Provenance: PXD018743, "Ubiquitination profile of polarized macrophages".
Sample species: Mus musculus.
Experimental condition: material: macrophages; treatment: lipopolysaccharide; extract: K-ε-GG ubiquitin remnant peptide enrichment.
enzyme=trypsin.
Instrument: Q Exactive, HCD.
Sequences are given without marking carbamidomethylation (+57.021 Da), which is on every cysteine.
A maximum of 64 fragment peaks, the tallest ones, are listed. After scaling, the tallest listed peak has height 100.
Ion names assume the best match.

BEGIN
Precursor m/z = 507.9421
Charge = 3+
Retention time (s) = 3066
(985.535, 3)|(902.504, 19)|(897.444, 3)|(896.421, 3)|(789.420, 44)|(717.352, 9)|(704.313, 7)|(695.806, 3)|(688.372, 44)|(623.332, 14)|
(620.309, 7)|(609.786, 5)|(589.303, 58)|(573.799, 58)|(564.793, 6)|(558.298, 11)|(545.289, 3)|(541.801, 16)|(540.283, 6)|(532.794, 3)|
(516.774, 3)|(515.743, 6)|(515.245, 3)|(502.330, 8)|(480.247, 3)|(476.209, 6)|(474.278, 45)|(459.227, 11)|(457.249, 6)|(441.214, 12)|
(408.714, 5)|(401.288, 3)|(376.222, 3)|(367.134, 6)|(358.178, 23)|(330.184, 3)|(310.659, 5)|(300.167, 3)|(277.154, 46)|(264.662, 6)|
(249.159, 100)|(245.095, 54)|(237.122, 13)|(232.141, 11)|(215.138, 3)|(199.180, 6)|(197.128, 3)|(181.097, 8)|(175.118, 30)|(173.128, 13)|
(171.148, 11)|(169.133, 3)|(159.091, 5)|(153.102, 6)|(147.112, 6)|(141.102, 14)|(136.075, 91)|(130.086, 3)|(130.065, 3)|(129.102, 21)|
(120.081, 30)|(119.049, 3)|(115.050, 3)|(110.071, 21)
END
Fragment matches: y1 = 175.12, y3 = 474.28, y4 = 589.30, y5 = 688.37, y6 = 789.42, y7 = 902.50, y9^2 = 573.80, y10^2 = 623.33, b2 = 277.15, b3 = 376.22, b5 = 620.31, y3-NH3 = 457.25, y8-CH4SO = 985.54, y9-CH4SO^2 = 541.80, y9-H2O^2 = 564.79, a2 = 249.16, int. VP-CO = 169.13, int. VP = 197.13, int. IT = 215.14, int. PM[+15.9949] = 245.10, int. GK[+114.0429] = 300.17, int. PM[+15.9949]I = 358.18, int. PM[+15.9949]IT = 459.23, int. PM[+15.9949]ITV = 558.30, Y immonium = 136.08
Peptide: YIVPM[+15.9949]ITVDGK[+114.0429]R
Probability: 0.99
PTMs: oxidation on M5 and a diglycine remnant of ubiquitin on K11
Elemental formula: C67H112N18O20S
Theoretical neutral mass: 1520.8021 Da
Precursor error: +1.6 ppm
Source protein: Aldo-keto reductase family 1 member A1 (Akr1a1, Q9JII6)
Organism: Mus musculus
Order taken from the database: Y1-I2, P4-M5, G10-K11